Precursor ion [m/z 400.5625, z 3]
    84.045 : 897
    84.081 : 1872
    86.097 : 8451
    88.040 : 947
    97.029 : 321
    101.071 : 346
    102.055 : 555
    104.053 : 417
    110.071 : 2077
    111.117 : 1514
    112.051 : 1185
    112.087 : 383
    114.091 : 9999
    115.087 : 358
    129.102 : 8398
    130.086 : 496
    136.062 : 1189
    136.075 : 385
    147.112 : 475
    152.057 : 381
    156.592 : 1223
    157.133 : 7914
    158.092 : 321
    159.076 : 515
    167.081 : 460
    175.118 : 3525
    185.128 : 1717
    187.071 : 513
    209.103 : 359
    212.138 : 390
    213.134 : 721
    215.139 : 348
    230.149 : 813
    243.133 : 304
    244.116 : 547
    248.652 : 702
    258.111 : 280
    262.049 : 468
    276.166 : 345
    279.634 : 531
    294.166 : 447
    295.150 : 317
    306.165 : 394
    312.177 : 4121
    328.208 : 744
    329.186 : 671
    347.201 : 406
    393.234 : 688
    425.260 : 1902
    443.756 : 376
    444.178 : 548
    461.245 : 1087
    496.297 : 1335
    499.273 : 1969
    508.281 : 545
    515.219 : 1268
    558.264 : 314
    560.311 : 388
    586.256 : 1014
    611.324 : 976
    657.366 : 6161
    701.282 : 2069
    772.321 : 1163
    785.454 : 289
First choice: ALETKPVNATR (prob. 0.99)
Chemical formula: C51H90N16O17
Theoretical neutral mass: 1198.6670 Da
Precursor mass error: -1.1 ppm
Observed mass: 1198.666 Da
Residues whose order the peaks leave open: A1-L2
Assigned peaks:
- 175.12: y1
- 276.17: y2
- 347.20: y3
- 461.25: y4
- 560.31: y5
- 657.37: y6
- 329.19: y6²⁺
- 785.45: y7
- 393.23: y7²⁺
- 443.76: y8²⁺
- 508.28: y9²⁺
- 185.13: b2
- 158.09: y1-NH3
- 499.27: y9-H2O²⁺
- 157.13: a2
- 212.14: int(TK-H2O)
- 215.14: int(LE-CO)
- 230.15: int(TK)
- 243.13: int(LE)
- 84.05: Imm-E-H2O
- 84.08: Imm-K-NH3
- 86.10: Imm-L/I
- 102.06: Imm-E
- 112.09: Imm-R-NH3

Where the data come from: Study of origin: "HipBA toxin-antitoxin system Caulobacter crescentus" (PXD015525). The biological material was derived from Caulobacter vibrioides NA1000. Conditions of this sample: strain: NA1000; material: cells; genotype: wild type; time: exponential phase; medium: PYE; extract: SCX fraction, IMAC phosphopeptide enrichment. The peptides result from digestion with trypsin. Instrument and fragmentation method: Q Exactive, HCD.